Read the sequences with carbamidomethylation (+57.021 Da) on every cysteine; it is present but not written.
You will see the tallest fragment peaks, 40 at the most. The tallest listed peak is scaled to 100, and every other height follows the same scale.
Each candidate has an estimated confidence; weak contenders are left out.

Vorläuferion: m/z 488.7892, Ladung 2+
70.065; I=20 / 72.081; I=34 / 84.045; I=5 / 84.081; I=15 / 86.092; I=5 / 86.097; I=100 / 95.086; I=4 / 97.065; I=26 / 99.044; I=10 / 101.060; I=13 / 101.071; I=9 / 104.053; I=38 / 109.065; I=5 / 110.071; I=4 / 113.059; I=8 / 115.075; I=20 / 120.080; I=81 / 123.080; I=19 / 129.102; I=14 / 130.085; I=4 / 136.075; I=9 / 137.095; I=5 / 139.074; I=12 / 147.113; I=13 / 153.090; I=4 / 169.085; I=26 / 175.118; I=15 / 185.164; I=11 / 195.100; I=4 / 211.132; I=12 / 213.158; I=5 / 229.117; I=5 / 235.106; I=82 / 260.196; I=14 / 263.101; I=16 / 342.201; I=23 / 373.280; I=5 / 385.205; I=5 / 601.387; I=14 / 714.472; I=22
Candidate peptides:
- DFLVEILK [0.99]
Elemental formula: C47H77N9O13
Share of listed intensity explained: 63%
Backbone bonds with an ion: 5 of 7
Order not shown by the fragments: D1-F2, V4-E5
Identified fragments:
70.065; I=20 ? / 72.081; I=34 immonium V / 84.045; I=5 immonium E-18 / 84.081; I=15 immonium K-17 / 86.092; I=5 ? / 86.097; I=100 immonium L/I / 95.086; I=4 ? / 97.065; I=26 ? / 99.044; I=10 ? / 101.060; I=13 ? / 101.071; I=9 ? / 104.053; I=38 ? / 109.065; I=5 ? / 110.071; I=4 ? / 113.059; I=8 ? / 115.075; I=20 ? / 120.080; I=81 immonium F / 123.080; I=19 ? / 129.102; I=14 y1-18 / 130.085; I=4 y1-17 / 136.075; I=9 ? / 137.095; I=5 ? / 139.074; I=12 ? / 147.113; I=13 y1 / 153.090; I=4 ? / 169.085; I=26 ? / 175.118; I=15 ? / 185.164; I=11 internal LV-28 / 195.100; I=4 ? / 211.132; I=12 ? / 213.158; I=5 internal LV / 229.117; I=5 internal VE / 235.106; I=82 a2 / 260.196; I=14 y2 / 263.101; I=16 b2 / 342.201; I=23 internal LVE / 373.280; I=5 y3 / 385.205; I=5 ? / 601.387; I=14 y5 / 714.472; I=22 y6

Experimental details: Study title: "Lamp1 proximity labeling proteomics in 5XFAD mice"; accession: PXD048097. The sample analysed here came from Mus musculus. Conditions of this sample: treatment: proximity labeling with Lamp1 bait. Digestion: trypsin. For these measurements the instrument was Q Exactive and fragmentation was done by HCD.